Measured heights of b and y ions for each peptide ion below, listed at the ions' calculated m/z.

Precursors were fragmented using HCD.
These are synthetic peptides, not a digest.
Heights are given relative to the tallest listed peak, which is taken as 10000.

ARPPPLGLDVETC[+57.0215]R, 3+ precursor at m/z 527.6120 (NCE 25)
175.119	379 "y1"
211.629	1646 "b4^2"
218.602	74 "y3^2"
228.146	3186 "b2"
260.156	1893 "b5^2"
283.124	88 "y4^2"
316.698	400 "b6^2"
325.198	245 "b3"
332.658	1177 "y5^2"
335.150	649 "y2"
345.208	2086 "b7^2"
390.171	609 "y6^2"
401.750	3477 "b8^2"
422.251	263 "b4"
436.197	3733 "y3"
446.713	578 "y7^2"
459.264	2690 "b9^2"
475.224	197 "y8^2"
508.798	2878 "b10^2"
519.304	94 "b5"
565.240	10000 "y4"
573.319	622 "b11^2"
580.292	110 "y10^2"
623.843	187 "b12^2"
628.819	295 "y11^2"
632.388	3203 "b6"
664.308	4536 "y5"
677.345	2008 "y12^2"
689.409	6846 "b7"
779.335	7847 "y6"
802.493	1868 "b8"
892.419	405 "y7"
917.520	4116 "b9"
949.441	1957 "y8"
1016.589	268 "b10"
1062.525	265 "y9"
1159.578	59 "y10"

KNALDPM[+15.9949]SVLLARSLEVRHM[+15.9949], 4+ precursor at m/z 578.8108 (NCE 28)
166.053	3882 "y1"
279.644	437 "y4^2"
320.177	754 "b6^2"
393.694	1027 "b7^2"
427.266	487 "b4"
437.210	525 "b8^2"
447.587	897 "y11^3"
480.610	255 "y12^3"
509.621	261 "y13^3"
522.274	230 "y8^2"
542.293	5410 "b5"
543.287	1499 "b10^2"
557.793	1410 "y9^2"
558.282	1151 "y4"
585.654	465 "b16^3"
590.983	6348 "y15^3"
614.335	3850 "y10^2"
629.326	284 "y16^3"
639.346	1228 "b6"
670.877	10000 "y11^2"
720.411	2351 "y12^2"
763.927	4751 "y13^2"
786.381	943 "b7"
837.445	310 "y14^2"
873.413	640 "b8"
877.977	291 "b16^2"
943.485	304 "y16^2"
972.482	304 "b9"

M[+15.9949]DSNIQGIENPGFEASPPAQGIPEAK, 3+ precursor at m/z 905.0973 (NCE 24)
147.113	343 "y1"
218.150	1133 "y2"
444.245	6499 "y4"
455.753	352 "y9^2"
464.145	326 "b4"
504.280	7261 "y10^2"
547.796	915 "y11^2"
577.229	2607 "b5"
614.351	931 "y6"
705.287	1543 "b6"
742.409	421 "y7"
798.407	2169 "y16^2"
855.428	455 "y17^2"
875.393	1790 "b8"
910.499	1586 "y9"
1004.435	1495 "b9"
1007.552	10000 "y10"
1094.584	2703 "y11"
1118.478	3052 "b10"
1165.621	1776 "y12"
1272.552	526 "b12"
1294.664	1444 "y13"
1706.733	501 "b16"

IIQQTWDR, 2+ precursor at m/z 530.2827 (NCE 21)
175.119	484 "y1"
227.175	4316 "b2"
290.146	400 "y2"
355.234	906 "b3"
417.199	3113 "y6^2"
473.741	1102 "y7^2"
476.225	762 "y3"
483.293	442 "b4"
577.273	779 "y4"
705.331	2097 "y5"
833.390	10000 "y6"
946.474	843 "y7"

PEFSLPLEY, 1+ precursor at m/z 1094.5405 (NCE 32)
182.081	172 "y1"
227.103	10000 "b2"
311.124	1643 "y2"
374.171	6191 "b3"
424.208	823 "y3"
461.203	6255 "b4"
521.261	9932 "y4"
574.287	2416 "b5"
634.345	1235 "y5"
671.340	1166 "b6"
784.424	289 "b7"
913.467	369 "b8"

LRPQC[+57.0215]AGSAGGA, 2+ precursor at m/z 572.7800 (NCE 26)
147.076	3896 "y2"
204.098	5269 "y3"
270.192	7563 "b2"
275.135	2382 "y4"
362.167	908 "y5"
363.689	301 "b6^2"
392.200	521 "b7^2"
419.188	1416 "y6"
435.716	2084 "b8^2"
471.235	2708 "b9^2"
490.226	807 "y7"
495.304	1455 "b4"
499.745	6665 "b10^2"
528.256	5801 "b11^2"
650.256	1102 "y8"
655.334	1279 "b5"
726.372	3074 "b6"
783.393	2372 "b7"
870.425	4424 "b8"
875.368	10000 "y10"
941.462	8286 "b9"
998.484	4038 "b10"
1055.505	781 "b11"

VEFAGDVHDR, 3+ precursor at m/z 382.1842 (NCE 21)
175.119	555 "y1"
214.106	421 "y3^2"
229.118	4031 "b2"
263.640	1317 "y4^2"
290.146	602 "y2"
321.154	268 "y5^2"
349.664	2864 "y6^2"
376.187	317 "b3"
385.183	4634 "y7^2"
427.205	1453 "y3"
428.203	250 "b8^2"
447.224	48 "b4"
458.717	10000 "y8^2"
523.239	1642 "y9^2"
526.273	983 "y4"
619.272	67 "b6"
641.300	366 "y5"
698.322	2888 "y6"
769.359	1458 "y7"
916.427	21 "y8"

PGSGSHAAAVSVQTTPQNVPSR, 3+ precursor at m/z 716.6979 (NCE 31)
155.081	343 "b2"
175.119	417 "y1"
242.114	105 "b3"
262.117	83 "b6^2"
262.151	112 "y2"
297.635	130 "b7^2"
299.135	102 "b4"
333.154	559 "b8^2"
359.204	3494 "y3"
368.672	1464 "b9^2"
386.167	87 "b5"
399.217	3376 "y7^2"
418.206	765 "b10^2"
449.741	605 "y8^2"
458.272	539 "y4"
461.723	1781 "b11^2"
511.257	320 "b12^2"
523.226	378 "b6"
564.294	80 "y10^2"
572.315	1097 "y5"
575.286	1132 "b13^2"
594.263	578 "b7"
625.810	384 "b14^2"
665.300	897 "b8"
700.374	635 "y6"
736.337	1390 "b9"
797.426	10000 "y7"
835.406	2294 "b10"
845.911	90 "b18^2"
895.445	255 "b19^2"
898.474	1624 "y8"
922.438	1748 "b11"
999.522	2581 "y9"
1021.506	1345 "b12"
1127.580	1239 "y10"
1149.565	637 "b13"
1250.612	182 "b14"
1313.681	208 "y12"
1351.660	419 "b15"